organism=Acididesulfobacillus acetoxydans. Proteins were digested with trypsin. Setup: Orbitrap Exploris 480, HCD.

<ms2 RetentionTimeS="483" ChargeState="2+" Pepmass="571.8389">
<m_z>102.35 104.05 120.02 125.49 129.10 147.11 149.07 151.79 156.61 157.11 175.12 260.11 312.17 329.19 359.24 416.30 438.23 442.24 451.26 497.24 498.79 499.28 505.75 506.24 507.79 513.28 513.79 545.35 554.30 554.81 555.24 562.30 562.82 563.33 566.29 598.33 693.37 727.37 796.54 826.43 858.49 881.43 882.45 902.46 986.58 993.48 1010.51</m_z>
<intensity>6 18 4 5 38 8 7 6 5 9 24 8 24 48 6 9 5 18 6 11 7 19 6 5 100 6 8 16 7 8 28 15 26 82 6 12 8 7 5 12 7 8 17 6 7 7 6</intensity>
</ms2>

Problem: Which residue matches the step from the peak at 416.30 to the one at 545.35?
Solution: Taking the difference yields 129.05, in agreement with glutamate (E), residue mass 129.04.

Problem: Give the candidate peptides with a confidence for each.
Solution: RQALEERLK - 0.99

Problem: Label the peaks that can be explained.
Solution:
y1-H2O	129.10
y1	147.11
y3	416.30
b7(2+)	442.24
b8(2+)	498.79
y4	545.35
parent-H2O(2+)	562.82
parent-NH3(2+)	563.33
b5	598.33
b6	727.37
y7	858.49
y8	986.58